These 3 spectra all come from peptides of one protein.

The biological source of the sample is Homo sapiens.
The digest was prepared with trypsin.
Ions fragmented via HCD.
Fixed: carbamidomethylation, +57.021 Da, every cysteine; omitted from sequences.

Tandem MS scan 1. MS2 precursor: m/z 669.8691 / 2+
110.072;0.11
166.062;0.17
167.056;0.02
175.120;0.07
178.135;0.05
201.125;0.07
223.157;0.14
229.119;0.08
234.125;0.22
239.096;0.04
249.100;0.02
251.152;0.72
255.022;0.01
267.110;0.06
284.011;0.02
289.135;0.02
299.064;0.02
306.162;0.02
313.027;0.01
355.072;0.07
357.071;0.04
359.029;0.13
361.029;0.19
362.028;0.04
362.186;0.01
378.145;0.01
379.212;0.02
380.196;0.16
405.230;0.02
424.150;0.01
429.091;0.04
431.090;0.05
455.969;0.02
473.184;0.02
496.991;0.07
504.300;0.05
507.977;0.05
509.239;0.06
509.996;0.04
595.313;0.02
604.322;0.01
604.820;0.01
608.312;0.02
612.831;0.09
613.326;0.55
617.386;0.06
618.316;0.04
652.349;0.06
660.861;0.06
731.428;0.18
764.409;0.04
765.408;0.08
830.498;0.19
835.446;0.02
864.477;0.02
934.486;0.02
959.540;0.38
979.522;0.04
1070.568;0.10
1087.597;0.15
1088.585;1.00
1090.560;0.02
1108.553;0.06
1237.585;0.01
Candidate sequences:
1. LHQ[Deamidated]EVNLVVMR, 99%
Identified fragments: y9 at 1088.59, b2 at 251.15, y10²⁺ at 613.33, y8 at 959.54, y7 at 830.50, y6 at 731.43, b3 at 380.20, a2 at 223.16, imm. H at 110.07, y9-H2O at 1070.57, int EV at 229.12, y1 at 175.12, int EV-CO at 201.13, int HQ[Deamidated] at 267.11, y5 at 617.39, p-H2O²⁺ at 660.86, b4 at 509.24, y4 at 504.30, b5 at 608.31, y2 at 306.16, y3 at 405.23, y2-NH3 at 289.14, b3-H2O at 362.19, y10-H2O²⁺ iso1 at 604.82, y10-H2O²⁺ at 604.32

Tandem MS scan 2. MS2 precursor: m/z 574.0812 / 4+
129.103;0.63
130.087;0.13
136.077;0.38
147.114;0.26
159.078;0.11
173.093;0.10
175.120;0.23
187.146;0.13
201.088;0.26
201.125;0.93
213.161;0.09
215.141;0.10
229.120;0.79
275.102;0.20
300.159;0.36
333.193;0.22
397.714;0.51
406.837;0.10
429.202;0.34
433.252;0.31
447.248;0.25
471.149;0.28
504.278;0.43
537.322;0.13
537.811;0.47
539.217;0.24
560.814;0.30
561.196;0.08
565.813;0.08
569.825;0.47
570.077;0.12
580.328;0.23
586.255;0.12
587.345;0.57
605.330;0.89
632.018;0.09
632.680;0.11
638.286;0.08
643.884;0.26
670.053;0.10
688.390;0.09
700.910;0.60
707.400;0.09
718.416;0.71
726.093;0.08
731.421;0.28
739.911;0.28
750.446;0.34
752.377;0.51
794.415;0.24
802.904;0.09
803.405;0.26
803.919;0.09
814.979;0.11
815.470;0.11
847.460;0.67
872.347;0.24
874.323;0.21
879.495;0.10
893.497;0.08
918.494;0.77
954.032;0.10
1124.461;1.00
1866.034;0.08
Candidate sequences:
1. TGKLHQEVNLVVMRATQLQK, 99%
Identified fragments: y1-H2O at 129.10, y12²⁺ at 700.91, y10²⁺ at 587.35, b7²⁺ at 397.71, y9²⁺ at 537.81, p-NH3⁴⁺ at 569.83, y13²⁺ at 750.45, b10²⁺ at 560.81, y19³⁺ at 731.42, y11²⁺ at 643.88, y1 at 147.11, b8²⁺ at 447.25, b7 at 794.42, b6²⁺ at 333.19, y1-NH3 at 130.09, b5 at 537.32, p-NH3⁴⁺ iso1 at 570.08, b2 at 159.08, y16³⁺ at 632.02, b8 at 893.50

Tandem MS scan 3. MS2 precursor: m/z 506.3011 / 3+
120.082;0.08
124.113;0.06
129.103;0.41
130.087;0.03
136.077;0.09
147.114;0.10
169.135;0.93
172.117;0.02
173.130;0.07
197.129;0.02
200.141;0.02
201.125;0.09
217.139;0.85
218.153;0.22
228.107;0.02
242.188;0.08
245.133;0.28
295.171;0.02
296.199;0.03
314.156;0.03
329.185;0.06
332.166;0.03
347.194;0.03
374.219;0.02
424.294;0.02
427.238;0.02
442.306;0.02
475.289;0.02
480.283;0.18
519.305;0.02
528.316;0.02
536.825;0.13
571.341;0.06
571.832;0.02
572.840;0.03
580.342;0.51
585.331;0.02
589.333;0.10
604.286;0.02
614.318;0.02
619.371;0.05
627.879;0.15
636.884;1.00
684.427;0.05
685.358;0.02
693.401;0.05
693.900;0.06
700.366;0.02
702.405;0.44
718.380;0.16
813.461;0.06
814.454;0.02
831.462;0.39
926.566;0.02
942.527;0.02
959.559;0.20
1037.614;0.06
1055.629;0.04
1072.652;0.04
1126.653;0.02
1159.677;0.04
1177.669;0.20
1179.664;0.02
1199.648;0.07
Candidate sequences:
1. LMLSLKLENKEAK, 99%
Identified fragments: y11²⁺ at 636.88, a2 at 217.14, y10²⁺ at 580.34, y12²⁺ at 702.41, y1-H2O at 129.10, y7 at 831.46, b2 at 245.13, y2 at 218.15, y8 at 959.56, y8²⁺ at 480.28, y6 at 718.38, y11-H2O²⁺ at 627.88, y9²⁺ at 536.83, y5 at 589.33, y1 at 147.11, y2-NH3 at 201.13, int LK at 242.19, y3-H2O at 329.19, y12-H2O²⁺ iso1 at 693.90, y10-H2O²⁺ at 571.34, y12-H2O²⁺ at 693.40, y10 at 1159.68, y9 at 1072.65, int MLS at 332.17, y3 at 347.19, int MLS-H2O at 314.16, y1-NH3 at 130.09, int LSLK at 442.31, y4 at 475.29, y8-NH3 at 942.53, y9-NH3²⁺ at 528.32, y6-H2O at 700.37, y2-H2O at 200.14, y10-NH3²⁺ at 571.83, b4-H2O at 427.24, y5²⁺ at 295.17

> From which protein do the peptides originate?
T-cell surface glycoprotein CD4 (CD4, P01730).

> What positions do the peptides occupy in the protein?
TGKLHQEVNLVVMRATQLQK (305-324), LHQEVNLVVMR (308-318), LMLSLKLENKEAK (338-350).

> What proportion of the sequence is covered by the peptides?
The coverage comes to 33 of 458 residues, or 7%.